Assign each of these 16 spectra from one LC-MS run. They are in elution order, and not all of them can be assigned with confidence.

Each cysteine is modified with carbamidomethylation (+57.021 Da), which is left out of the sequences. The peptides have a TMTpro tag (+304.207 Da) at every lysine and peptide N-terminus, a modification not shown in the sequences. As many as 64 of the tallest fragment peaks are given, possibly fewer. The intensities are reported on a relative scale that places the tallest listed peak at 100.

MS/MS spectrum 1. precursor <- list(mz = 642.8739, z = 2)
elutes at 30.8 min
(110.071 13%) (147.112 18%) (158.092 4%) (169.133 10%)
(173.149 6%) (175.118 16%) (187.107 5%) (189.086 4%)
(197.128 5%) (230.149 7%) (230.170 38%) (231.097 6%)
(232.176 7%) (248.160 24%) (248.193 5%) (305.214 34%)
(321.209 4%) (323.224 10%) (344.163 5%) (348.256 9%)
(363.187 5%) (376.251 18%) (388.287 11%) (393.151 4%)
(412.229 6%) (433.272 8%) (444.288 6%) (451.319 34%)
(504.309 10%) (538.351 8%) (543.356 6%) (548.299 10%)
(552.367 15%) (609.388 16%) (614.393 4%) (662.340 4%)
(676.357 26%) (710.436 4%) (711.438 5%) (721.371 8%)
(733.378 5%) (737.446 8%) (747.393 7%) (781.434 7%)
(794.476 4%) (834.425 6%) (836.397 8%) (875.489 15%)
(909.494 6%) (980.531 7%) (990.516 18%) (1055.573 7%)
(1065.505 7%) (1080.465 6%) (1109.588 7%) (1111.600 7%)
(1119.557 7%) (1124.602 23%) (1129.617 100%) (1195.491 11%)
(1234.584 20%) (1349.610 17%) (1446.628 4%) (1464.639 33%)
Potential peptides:
- QDGGATK - 75%
- AQGDASK - 5%
- none of these - 20%
Labelled peaks, assuming the first: 305.214 whole tag | 433.272 b1 | 451.319 y1 | 548.299 b2 | 552.367 y2 | 662.340 b4 | 733.378 b5 | 737.446 y5 | 834.425 b6

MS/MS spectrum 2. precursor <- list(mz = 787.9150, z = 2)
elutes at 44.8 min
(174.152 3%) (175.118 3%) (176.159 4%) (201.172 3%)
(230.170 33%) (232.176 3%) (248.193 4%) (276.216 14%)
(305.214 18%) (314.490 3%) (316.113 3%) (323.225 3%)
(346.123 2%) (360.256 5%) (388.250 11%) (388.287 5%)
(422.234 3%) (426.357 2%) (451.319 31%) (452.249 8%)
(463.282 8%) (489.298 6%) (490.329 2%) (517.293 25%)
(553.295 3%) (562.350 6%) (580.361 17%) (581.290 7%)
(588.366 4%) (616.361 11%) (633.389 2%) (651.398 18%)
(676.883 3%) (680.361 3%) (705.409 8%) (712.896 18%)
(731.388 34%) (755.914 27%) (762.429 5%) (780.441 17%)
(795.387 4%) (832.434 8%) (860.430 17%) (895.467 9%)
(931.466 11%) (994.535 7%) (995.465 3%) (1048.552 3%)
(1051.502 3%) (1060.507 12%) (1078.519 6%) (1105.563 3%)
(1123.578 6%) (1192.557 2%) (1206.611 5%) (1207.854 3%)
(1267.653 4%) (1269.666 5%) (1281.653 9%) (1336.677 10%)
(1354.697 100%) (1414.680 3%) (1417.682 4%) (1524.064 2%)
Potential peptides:
- M(ox)EVDEAEK - 99%
Backbone bonds with an ion: 7 of 7
Protein's organism: Mus musculus
Labelled peaks: 305.214 whole tag | 316.113 int. DEA | 451.319 y1 | 452.249 b1 | 517.293 b2-CH4SO | 553.295 a2 | 562.350 y2-H2O | 580.361 y2 | 581.290 b2 | 616.361 b3-CH4SO | 633.389 y3-H2O | 651.398 y3 | 680.361 b3 | 731.388 b4-CH4SO | 755.914 p-CH4SO++ | 762.429 y4-H2O | 780.441 y4 | 795.387 b4 | 860.430 b5-CH4SO | 895.467 y5 | 931.466 b6-CH4SO | 994.535 y6 | 995.465 b6 | 1060.507 b7-CH4SO | 1105.563 y7-H2O | 1123.578 y7

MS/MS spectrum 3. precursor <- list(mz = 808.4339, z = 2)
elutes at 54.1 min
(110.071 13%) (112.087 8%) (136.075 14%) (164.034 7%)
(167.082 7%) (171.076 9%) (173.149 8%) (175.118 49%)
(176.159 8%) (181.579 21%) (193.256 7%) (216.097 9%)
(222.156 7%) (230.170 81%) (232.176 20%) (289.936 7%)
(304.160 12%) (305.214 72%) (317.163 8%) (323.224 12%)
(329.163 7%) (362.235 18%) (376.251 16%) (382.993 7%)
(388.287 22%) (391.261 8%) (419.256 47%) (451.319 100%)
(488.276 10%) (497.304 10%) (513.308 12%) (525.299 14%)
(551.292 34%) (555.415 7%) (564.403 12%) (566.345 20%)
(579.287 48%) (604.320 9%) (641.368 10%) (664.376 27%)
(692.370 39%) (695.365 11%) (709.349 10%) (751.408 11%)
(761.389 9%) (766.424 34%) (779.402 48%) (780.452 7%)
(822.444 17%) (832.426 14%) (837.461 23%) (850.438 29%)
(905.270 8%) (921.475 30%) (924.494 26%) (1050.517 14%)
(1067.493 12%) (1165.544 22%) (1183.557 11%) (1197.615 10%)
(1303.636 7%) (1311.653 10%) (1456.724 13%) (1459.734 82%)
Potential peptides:
- NCLSAAEDK - 99%
Backbone bonds with an ion: 8 of 8
Protein's organism: Mus musculus
Labelled peaks: 305.214 whole tag | 391.261 a1 | 419.256 b1 | 451.319 y1 | 551.292 a2 | 566.345 y2 | 579.287 b2 | 664.376 a3 | 692.370 b3 | 751.408 a4 | 761.389 b4-H2O | 766.424 y4 | 779.402 b4 | 822.444 a5 | 832.426 b5-H2O | 837.461 y5 | 850.438 b5 | 921.475 b6 | 924.494 y6 | 1050.517 b7 | 1165.544 b8 | 1197.615 y8

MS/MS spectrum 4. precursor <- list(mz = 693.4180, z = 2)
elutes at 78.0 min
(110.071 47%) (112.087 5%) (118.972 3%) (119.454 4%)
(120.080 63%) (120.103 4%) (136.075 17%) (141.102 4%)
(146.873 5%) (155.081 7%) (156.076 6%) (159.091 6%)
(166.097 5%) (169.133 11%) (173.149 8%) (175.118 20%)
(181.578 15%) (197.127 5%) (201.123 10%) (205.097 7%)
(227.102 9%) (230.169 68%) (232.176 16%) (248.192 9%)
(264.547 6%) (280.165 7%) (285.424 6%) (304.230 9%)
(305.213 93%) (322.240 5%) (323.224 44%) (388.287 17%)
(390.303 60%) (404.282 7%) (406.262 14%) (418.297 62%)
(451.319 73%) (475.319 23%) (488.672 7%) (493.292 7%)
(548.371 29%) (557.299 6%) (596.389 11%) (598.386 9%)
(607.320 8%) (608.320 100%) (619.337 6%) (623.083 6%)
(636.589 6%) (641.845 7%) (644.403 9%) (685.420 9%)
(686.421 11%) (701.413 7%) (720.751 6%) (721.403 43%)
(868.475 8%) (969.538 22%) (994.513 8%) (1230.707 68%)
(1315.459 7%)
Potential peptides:
- LGPESFK - 90%
Backbone bonds with an ion: 5 of 6
Protein's organism: Mus musculus
Labelled peaks: 120.080 imm(F) | 305.213 whole tag | 390.303 a1 | 418.297 b1 | 451.319 y1 | 475.319 b2 | 598.386 y2 | 685.420 y3 | 701.413 b4

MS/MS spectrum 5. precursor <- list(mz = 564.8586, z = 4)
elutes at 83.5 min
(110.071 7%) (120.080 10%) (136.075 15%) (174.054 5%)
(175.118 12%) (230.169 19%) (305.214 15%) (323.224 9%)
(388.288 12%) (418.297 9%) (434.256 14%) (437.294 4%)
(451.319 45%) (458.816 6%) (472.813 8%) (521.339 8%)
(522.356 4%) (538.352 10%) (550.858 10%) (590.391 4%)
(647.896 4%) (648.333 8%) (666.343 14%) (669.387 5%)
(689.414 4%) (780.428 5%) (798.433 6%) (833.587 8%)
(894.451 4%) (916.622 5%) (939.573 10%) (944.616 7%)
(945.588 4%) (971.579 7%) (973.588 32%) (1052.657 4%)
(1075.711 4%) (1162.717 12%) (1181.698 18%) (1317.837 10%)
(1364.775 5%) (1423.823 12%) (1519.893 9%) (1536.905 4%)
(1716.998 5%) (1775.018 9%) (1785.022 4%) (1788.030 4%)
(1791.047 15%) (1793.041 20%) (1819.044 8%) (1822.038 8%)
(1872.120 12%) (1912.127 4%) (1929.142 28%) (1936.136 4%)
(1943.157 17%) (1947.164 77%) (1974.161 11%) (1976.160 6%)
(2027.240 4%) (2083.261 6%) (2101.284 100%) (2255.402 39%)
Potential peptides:
- KSDLEIELLKR - 99%
Backbone bonds with an ion: 8 of 10
Protein's organism: Mus musculus
Labelled peaks: 175.118 y1 | 305.214 whole tag | 472.813 y5-H2O++ | 590.391 y2-NH3 | 647.896 b6++ | 833.587 y4 | 939.573 b3 | 944.616 y5-H2O | 1052.657 b4 | 1075.711 y6 | 1181.698 b5 | 1317.837 y8 | 1423.823 b7 | 1519.893 y10 | 1536.905 b8

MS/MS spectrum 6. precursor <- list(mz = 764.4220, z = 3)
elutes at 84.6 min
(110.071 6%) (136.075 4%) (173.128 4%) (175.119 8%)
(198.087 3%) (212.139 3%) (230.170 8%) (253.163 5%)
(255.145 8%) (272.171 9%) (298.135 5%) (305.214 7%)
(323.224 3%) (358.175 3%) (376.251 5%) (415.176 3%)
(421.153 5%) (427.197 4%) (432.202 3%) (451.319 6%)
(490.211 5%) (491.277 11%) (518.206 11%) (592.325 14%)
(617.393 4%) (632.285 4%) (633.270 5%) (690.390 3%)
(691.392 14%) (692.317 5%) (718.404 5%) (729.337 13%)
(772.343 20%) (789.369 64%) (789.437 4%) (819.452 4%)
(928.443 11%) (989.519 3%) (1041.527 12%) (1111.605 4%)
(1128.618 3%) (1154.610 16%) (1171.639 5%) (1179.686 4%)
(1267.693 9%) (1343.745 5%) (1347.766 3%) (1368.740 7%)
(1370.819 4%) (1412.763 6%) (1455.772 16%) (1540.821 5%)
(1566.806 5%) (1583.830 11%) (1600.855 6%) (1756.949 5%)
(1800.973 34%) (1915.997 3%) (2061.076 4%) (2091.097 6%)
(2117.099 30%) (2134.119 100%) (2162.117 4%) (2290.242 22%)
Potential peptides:
- ADTVQSTILLRPPYCPR - 99%
Backbone bonds with an ion: 12 of 16
Protein's organism: Mus musculus
Labelled peaks: 136.075 imm(Y) | 175.119 y1 | 255.145 y2-NH3 | 272.171 y2 | 298.135 y4++ | 305.214 whole tag | 358.175 int. PPY | 376.251 b1 | 415.176 y3-NH3 | 421.153 int. PYC | 432.202 y3 | 491.277 b2 | 518.206 int. PPYC | 592.325 b3 | 691.392 b4 | 692.317 y5 | 772.343 y6-NH3 | 789.369 y6 | 819.452 b5 | 928.443 y7-NH3 | 989.519 b7-H2O | 1041.527 y8-NH3 | 1154.610 y9-NH3 | 1171.639 y9 | 1267.693 y10-NH3 | 1368.740 y11-NH3 | 1455.772 y12-NH3 | 1583.830 y13-NH3 | 1600.855 y13 | 1800.973 y15 | 1915.997 y16

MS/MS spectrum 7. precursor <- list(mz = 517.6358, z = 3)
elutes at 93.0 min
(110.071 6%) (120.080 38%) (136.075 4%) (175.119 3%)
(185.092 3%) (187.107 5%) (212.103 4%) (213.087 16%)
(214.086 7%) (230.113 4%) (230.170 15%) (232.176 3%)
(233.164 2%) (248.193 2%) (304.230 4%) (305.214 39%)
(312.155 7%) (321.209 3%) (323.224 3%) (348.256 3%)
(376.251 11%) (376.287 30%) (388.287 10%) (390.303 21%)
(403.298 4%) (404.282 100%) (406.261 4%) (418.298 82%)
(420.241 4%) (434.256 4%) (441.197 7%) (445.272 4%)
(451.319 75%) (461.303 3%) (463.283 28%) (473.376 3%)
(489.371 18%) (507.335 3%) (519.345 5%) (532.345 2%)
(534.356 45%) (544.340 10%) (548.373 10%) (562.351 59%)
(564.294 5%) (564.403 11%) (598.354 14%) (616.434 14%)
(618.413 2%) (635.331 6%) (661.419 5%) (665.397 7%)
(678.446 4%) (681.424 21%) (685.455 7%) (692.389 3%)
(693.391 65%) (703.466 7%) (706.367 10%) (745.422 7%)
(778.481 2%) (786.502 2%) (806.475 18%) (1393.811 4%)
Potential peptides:
- ASVMLFM(ox)K - 99%
Backbone bonds with an ion: 7 of 7
Protein's organism: Mus musculus
Labelled peaks: 120.080 imm(F) | 187.107 int. SV | 305.214 whole tag | 348.256 a1 | 376.251 b1 | 445.272 b2-H2O | 451.319 y1 | 463.283 b2 | 534.356 a3 | 544.340 b3-H2O | 562.351 b3 | 598.354 y2 | 665.397 a4 | 681.424 y3-CH4SO | 693.391 b4 | 745.422 y3 | 778.481 a5 | 806.475 b5

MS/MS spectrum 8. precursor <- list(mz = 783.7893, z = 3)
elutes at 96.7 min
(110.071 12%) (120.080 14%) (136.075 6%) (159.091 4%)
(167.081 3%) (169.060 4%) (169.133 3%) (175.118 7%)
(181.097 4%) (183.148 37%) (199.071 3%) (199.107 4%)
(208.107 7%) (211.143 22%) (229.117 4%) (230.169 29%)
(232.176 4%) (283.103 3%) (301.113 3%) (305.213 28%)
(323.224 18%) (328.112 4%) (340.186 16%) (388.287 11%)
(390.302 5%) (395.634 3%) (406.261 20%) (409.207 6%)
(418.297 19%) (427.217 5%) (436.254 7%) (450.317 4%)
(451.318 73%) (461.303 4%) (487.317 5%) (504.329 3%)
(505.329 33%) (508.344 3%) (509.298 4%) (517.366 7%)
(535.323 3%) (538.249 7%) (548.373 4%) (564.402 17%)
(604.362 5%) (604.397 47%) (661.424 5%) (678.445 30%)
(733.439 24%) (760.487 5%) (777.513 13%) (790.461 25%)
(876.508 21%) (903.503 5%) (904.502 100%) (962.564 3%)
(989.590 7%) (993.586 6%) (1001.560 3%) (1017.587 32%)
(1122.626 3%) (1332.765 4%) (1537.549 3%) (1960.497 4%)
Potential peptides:
- TVVEGNIPIESEVNLK - 99%
Backbone bonds with an ion: 13 of 15
Protein's organism: Mus musculus
Labelled peaks: 183.148 int. IP-CO | 211.143 int. IP | 229.117 int. VE | 283.103 int. EGN-H2O | 301.113 int. EGN | 305.213 whole tag | 340.186 int. PIE | 406.261 b1 | 427.217 int. PIES | 451.318 y1 | 487.317 b2-H2O | 505.329 b2 | 564.402 y2 | 604.397 b3 | 661.424 y3-NH3 | 678.445 y3 | 733.439 b4 | 760.487 y4-NH3 | 777.513 y4 | 790.461 b5 | 876.508 a6 | 904.502 b6 | 989.590 a7 | 993.586 y6 | 1017.587 b7 | 1122.626 y7 | 1332.765 y9

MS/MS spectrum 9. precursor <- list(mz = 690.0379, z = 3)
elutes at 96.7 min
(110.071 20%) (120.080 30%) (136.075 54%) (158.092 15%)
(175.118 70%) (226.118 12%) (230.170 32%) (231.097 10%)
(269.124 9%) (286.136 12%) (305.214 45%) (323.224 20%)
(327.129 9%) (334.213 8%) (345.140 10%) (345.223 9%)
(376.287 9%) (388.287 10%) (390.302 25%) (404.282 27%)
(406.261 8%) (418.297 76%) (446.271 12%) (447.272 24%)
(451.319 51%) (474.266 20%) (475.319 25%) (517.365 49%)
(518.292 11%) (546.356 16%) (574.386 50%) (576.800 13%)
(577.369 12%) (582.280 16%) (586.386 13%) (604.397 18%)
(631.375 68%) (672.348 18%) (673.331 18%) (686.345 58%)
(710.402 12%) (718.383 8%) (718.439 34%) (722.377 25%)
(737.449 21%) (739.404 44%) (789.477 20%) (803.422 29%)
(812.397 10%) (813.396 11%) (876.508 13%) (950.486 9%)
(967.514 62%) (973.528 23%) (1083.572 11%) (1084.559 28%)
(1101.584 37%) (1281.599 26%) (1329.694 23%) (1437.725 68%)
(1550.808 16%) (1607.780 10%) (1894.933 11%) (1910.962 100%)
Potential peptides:
- RYDLDQGLGDLLTER - 99%
Backbone bonds with an ion: 9 of 14
Protein's organism: Mus musculus
Labelled peaks: 136.075 imm(Y) | 158.092 y1-NH3 | 175.118 y1 | 305.214 whole tag | 518.292 y4 | 576.800 b7++ | 631.375 y5 | 722.377 b3-NH3 | 739.404 b3 | 803.422 y7 | 950.486 b5-NH3 | 967.514 b5 | 973.528 y9 | 1083.572 y10-H2O | 1084.559 y10-NH3 | 1101.584 y10 | 1329.694 y12 | 1437.725 b10 | 1550.808 b11 | 1607.780 y14

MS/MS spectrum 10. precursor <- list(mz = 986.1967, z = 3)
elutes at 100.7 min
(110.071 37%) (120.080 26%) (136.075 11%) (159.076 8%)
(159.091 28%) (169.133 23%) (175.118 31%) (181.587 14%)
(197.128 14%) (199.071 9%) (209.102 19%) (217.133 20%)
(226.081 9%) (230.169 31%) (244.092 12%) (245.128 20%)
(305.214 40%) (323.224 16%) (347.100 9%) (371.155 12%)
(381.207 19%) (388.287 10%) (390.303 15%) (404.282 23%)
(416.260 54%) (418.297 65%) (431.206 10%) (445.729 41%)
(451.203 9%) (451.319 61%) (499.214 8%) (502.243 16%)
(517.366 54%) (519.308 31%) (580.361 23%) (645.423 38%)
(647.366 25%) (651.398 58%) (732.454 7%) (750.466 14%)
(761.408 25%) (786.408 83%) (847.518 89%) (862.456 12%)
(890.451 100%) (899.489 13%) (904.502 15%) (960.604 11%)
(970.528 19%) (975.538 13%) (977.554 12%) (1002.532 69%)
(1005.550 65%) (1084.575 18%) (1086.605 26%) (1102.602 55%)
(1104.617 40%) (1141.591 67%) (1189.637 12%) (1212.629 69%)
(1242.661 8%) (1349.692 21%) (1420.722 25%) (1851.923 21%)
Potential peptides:
- VDQNELVSASESQTGFLPVAEK - 99%
Backbone bonds with an ion: 13 of 21
Protein's organism: Mus musculus
Labelled peaks: 120.080 imm(F) | 305.214 whole tag | 404.282 b1 | 451.319 y1 | 519.308 b2 | 580.361 y2 | 647.366 b3 | 651.398 y3 | 732.454 y4-H2O | 750.466 y4 | 761.408 b4 | 847.518 y5 | 862.456 a5 | 890.451 b5 | 960.604 y6 | 1102.602 b7 | 1189.637 b8 | 1242.661 b9-H2O

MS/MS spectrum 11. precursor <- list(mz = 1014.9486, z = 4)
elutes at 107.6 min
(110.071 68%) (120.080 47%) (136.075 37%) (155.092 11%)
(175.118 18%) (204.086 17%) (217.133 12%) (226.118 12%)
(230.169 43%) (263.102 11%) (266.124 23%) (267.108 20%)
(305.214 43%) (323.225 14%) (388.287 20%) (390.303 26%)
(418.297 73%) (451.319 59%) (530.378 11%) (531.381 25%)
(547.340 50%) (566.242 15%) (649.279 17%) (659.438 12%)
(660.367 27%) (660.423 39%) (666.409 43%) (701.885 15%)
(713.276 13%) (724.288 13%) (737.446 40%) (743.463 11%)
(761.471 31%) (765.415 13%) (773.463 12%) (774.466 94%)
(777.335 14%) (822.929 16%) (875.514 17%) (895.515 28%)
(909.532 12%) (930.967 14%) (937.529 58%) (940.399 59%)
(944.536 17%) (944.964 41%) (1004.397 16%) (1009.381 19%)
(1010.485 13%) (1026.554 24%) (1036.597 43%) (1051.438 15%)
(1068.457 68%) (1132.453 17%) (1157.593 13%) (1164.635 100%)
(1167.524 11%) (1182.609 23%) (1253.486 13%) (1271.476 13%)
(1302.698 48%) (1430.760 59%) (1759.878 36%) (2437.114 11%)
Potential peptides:
- LEITNCFPFPQHTEDDADFDEVQYQM(ox)EMMR - 70%
- LEITNCFPFPQHTEDDADFDEVQYQMEM(ox)MR - 10%
- LEITNCFPFPQHTEDDADFDEVQYQMEMM(ox)R - 10%
Protein's organism: Mus musculus
Labelled peaks, assuming the first: 110.071 imm(H) | 120.080 imm(F) | 136.075 imm(Y) | 175.118 y1 | 305.214 whole tag | 390.303 a1 | 418.297 b1 | 547.340 b2 | 566.242 y4 | 649.279 y5-CH4SO | 660.423 b3 | 713.276 y5 | 743.463 b4-H2O | 761.471 b4 | 777.335 y6-CH4SO | 875.514 b5 | 940.399 y7-CH4SO | 1004.397 y7 | 1068.457 y8-CH4SO | 1132.453 y8 | 1167.524 y9-CH4SO | 1182.609 b7
Another precursor seems to contribute: ILQDYVEHQVDDEMMSAASQK, charge 3, m/z 1015.84; its peaks: 451.319 y1 | 531.381 b2 | 659.438 b3 | 666.409 y3 | 737.446 y4 | 774.466 b4 | 895.515 y6 | 937.529 b5 | 1026.554 y7 | 1036.597 b6 | 1157.593 y8 | 1302.698 b8 | 1430.760 b9 | 1759.878 b12

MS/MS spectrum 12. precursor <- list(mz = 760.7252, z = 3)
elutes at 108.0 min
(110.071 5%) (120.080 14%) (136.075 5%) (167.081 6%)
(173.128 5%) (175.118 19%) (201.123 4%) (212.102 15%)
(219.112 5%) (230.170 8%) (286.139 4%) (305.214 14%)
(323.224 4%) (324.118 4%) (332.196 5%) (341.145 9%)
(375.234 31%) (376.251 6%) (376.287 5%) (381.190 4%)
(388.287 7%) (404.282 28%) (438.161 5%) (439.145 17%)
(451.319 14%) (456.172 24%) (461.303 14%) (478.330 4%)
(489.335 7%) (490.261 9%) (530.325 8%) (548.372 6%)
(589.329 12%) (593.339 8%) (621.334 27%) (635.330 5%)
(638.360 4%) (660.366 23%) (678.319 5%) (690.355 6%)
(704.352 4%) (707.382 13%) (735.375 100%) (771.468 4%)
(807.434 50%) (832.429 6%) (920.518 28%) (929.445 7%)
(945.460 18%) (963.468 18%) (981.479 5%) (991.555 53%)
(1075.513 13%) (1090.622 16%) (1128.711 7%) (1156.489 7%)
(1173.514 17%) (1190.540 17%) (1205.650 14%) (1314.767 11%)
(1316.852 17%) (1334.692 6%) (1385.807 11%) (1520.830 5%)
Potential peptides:
- VGCNPNEDVAIFAVDSLR - 99%
Backbone bonds with an ion: 16 of 17
Labelled peaks: 120.080 imm(F) | 173.128 int. SL-CO | 175.118 y1 | 201.123 int. SL | 212.102 int. NP | 219.112 int. FA | 286.139 int. DVA | 305.214 whole tag | 332.196 int. AIF | 341.145 int. PNE | 375.234 y3 | 376.287 a1 | 404.282 b1 | 456.172 int. PNED | 461.303 b2 | 490.261 y4 | 589.329 y5 | 593.339 a3 | 621.334 b3 | 660.366 y6 | 707.382 a4 | 735.375 b4 | 807.434 y7 | 832.429 b5 | 920.518 y8 | 929.445 b6-NH3 | 991.555 y9 | 1075.513 b7 | 1090.622 y10 | 1173.514 b8-NH3 | 1190.540 b8 | 1205.650 y11 | 1334.692 y12

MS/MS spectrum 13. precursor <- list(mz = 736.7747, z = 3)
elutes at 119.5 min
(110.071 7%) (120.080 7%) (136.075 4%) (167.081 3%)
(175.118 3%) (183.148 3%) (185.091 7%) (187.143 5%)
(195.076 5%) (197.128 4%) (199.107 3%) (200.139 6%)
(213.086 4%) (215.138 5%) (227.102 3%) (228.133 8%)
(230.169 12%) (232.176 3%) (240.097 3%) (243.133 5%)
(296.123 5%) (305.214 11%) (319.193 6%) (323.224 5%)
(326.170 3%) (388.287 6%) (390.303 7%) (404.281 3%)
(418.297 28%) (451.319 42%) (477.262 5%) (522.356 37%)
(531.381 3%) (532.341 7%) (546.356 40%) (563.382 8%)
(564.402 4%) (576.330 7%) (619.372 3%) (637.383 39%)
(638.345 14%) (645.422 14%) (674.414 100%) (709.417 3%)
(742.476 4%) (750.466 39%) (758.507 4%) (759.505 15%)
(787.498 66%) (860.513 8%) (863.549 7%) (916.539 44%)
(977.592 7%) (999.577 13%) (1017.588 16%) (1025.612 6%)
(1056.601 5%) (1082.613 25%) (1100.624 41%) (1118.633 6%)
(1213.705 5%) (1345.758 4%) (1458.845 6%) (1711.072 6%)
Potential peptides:
- IQQIETTLNILDAK - 99%
Backbone bonds with an ion: 13 of 13
Protein's organism: Mus musculus
Labelled peaks: 187.143 int. TL-CO | 197.128 int. TL-H2O | 200.139 int. LN-CO | 215.138 int. TL | 228.133 int. LN | 243.133 int. IE | 305.214 whole tag | 319.193 y3++ | 390.303 a1 | 418.297 b1 | 451.319 y1 | 522.356 y2 | 546.356 b2 | 619.372 y3-H2O | 637.383 y3 | 674.414 b3 | 750.466 y4 | 759.505 a4 | 787.498 b4 | 863.549 y5 | 916.539 b5 | 977.592 y6 | 999.577 b6-H2O | 1017.588 b6 | 1100.624 b7-H2O | 1118.633 b7 | 1213.705 b8-H2O | 1345.758 b9 | 1458.845 b10

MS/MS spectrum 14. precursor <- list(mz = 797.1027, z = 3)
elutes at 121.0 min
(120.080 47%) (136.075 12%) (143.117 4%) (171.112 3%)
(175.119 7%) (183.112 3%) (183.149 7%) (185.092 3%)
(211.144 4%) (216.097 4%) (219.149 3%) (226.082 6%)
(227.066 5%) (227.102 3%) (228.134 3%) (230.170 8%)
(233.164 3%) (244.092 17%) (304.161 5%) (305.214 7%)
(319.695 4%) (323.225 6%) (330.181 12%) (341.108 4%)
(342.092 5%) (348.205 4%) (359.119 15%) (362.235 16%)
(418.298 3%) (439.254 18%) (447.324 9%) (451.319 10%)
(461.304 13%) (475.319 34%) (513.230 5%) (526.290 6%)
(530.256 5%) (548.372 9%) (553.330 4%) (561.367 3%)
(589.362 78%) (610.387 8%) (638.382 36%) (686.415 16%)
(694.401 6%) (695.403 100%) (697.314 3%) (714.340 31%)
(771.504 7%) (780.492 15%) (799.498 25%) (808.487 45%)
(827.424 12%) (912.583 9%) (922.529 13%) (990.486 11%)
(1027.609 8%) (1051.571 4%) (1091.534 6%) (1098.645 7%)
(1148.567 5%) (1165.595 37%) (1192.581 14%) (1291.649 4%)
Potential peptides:
- GVQPLLDAVTTYLPSPEER - 99%
Backbone bonds with an ion: 16 of 18
Protein's organism: Mus musculus
Labelled peaks: 136.075 imm(Y) | 175.119 y1 | 304.161 y2 | 305.214 whole tag | 362.235 b1 | 439.254 int. PLLD | 461.304 b2 | 513.230 y4-NH3 | 530.256 y4 | 561.367 a3 | 589.362 b3 | 686.415 b4 | 697.314 y6-NH3 | 714.340 y6 | 771.504 a5 | 799.498 b5 | 827.424 y7 | 912.583 b6 | 990.486 y8 | 1027.609 b7 | 1091.534 y9 | 1098.645 b8 | 1192.581 y10 | 1291.649 y11

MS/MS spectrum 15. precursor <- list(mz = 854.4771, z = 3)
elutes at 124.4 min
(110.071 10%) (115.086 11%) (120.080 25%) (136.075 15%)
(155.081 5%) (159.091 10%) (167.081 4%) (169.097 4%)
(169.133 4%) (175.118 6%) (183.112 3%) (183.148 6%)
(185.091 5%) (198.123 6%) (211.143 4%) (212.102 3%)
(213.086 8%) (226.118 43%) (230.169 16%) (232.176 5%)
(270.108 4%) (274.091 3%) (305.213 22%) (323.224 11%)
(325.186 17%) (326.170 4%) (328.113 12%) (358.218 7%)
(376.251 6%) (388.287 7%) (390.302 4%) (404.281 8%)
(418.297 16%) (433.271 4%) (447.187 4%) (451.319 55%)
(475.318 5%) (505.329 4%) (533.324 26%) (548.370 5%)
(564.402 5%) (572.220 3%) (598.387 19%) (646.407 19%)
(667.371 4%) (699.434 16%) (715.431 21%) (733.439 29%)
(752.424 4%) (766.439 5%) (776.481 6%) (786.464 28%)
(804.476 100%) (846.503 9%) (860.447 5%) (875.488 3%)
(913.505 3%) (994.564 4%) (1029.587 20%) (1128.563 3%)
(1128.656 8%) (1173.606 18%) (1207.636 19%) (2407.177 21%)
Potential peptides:
- LDISAPQVIFPDDFTFK - 99%
Backbone bonds with an ion: 12 of 16
Protein's organism: Mus musculus
Labelled peaks: 120.080 imm(F) | 169.097 int. AP | 185.091 int. PD-CO | 198.123 int. PQ-CO | 213.086 int. PD | 226.118 int. PQ | 305.213 whole tag | 325.186 int. PQV | 328.113 int. PDD | 390.302 a1 | 418.297 b1 | 451.319 y1 | 505.329 a2 | 533.324 b2 | 598.387 y2 | 646.407 b3 | 699.434 y3 | 715.431 b4-H2O | 733.439 b4 | 776.481 a5 | 786.464 b5-H2O | 804.476 b5 | 846.503 y4 | 1029.587 b7 | 1128.656 b8 | 1173.606 y7

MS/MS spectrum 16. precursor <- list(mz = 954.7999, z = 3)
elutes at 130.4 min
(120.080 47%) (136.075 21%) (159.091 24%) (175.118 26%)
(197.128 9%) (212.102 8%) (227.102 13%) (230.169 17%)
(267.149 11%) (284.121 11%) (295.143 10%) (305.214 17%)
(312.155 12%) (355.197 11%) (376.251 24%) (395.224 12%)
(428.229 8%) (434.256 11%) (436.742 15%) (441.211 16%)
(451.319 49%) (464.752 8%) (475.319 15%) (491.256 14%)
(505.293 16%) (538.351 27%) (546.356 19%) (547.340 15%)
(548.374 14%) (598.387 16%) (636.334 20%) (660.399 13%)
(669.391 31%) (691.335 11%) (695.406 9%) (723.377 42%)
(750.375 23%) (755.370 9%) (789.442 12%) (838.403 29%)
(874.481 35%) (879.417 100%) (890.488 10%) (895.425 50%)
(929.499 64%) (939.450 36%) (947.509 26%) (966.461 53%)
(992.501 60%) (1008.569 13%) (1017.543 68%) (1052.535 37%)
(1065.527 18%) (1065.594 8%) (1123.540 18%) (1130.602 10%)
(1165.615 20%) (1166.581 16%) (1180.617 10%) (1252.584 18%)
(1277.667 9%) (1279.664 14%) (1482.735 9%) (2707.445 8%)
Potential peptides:
- AEMNELMEQTSEIITFAESGTAR - 99%
Backbone bonds with an ion: 16 of 22
Protein's organism: Mus musculus
Labelled peaks: 120.080 imm(F) | 175.118 y1 | 305.214 whole tag | 376.251 b1 | 491.256 y5 | 505.293 b2 | 636.334 b3 | 691.335 y7 | 750.375 b4 | 838.403 y8 | 879.417 b5 | 939.450 y9 | 992.501 b6 | 1052.535 y10 | 1123.540 b7 | 1165.615 y11 | 1252.584 b8 | 1482.735 y14

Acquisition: The sample was taken from Mus musculus. Protease: trypsin. MS instrument: Orbitrap Fusion Lumos.